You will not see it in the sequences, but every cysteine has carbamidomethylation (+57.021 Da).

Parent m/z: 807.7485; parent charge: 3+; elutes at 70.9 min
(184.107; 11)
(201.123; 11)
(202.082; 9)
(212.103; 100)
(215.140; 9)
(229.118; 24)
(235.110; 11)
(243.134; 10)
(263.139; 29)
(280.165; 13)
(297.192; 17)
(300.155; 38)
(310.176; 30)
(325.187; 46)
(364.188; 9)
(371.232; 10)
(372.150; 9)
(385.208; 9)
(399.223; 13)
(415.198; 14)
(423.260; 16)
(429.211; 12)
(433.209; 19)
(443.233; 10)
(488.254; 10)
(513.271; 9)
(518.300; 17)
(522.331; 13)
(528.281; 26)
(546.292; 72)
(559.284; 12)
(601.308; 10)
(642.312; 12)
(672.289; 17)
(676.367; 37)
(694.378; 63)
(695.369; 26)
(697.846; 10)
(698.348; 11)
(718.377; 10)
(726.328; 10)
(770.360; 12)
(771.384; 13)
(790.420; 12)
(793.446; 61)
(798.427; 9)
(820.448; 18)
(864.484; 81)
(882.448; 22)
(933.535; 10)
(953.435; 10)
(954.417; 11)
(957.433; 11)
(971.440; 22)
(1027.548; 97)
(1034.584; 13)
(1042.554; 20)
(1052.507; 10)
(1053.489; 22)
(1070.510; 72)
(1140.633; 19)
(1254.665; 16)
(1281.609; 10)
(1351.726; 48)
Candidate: IDAVNEQSNVPNIYAVGDVLYK
How sure: almost certain, 99%
Elemental formula: C108H169N27O36; Calculated mass: 2420.2224 Da; Mass error: +0.5 ppm; Backbone bonds with an ion: 17 of 21; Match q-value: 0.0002; From protein: thioredoxin-disulfide reductase (NADPH) (PSYICH_LOCUS8574, A0A9P0GGZ1); Measured neutral mass: 2420.224 Da; Order not shown by the fragments: I1-D2, S8-N9, G17-D18, Y21-K22
Marked peaks:
(184.107; 11) = internal-PN-CO
(201.123; 11) = a2
(202.082; 9) = internal-SN
(212.103; 100) = internal-PN
(215.140; 9) = ?
(229.118; 24) = b2
(235.110; 11) = ?
(243.134; 10) = ?
(263.139; 29) = ?
(280.165; 13) = ?
(297.192; 17) = ?
(300.155; 38) = b3
(310.176; 30) = y2
(325.187; 46) = internal-PNI
(364.188; 9) = ?
(371.232; 10) = a4
(372.150; 9) = internal-NEQ
(385.208; 9) = internal-GDVL
(399.223; 13) = b4
(415.198; 14) = ?
(423.260; 16) = y3
(429.211; 12) = internal-QSNV
(433.209; 19) = ?
(443.233; 10) = ?
(488.254; 10) = internal-PNIY
(513.271; 9) = b5
(518.300; 17) = ?
(522.331; 13) = y4
(528.281; 26) = ?
(546.292; 72) = ?
(559.284; 12) = internal-PNIYA
(601.308; 10) = ?
(642.312; 12) = b6
(672.289; 17) = ?
(676.367; 37) = y12++
(694.378; 63) = y6
(695.369; 26) = ?
(697.846; 10) = ?
(698.348; 11) = ?
(718.377; 10) = ?
(726.328; 10) = ?
(770.360; 12) = b7
(771.384; 13) = ?
(790.420; 12) = ?
(793.446; 61) = y7
(798.427; 9) = ?
(820.448; 18) = ?
(864.484; 81) = y8
(882.448; 22) = ?
(933.535; 10) = ?
(953.435; 10) = b9-H2O
(954.417; 11) = b9-NH3
(957.433; 11) = ?
(971.440; 22) = b9
(1027.548; 97) = y9
(1034.584; 13) = ?
(1042.554; 20) = ?
(1052.507; 10) = b10-H2O
(1053.489; 22) = b10-NH3
(1070.510; 72) = b10
(1140.633; 19) = y10
(1254.665; 16) = y11
(1281.609; 10) = b12
(1351.726; 48) = y12

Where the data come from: The sample was obtained from Psylliodes chrysocephalus. Protease: trypsin. Fragment spectra were generated by HCD and measured on Q Exactive.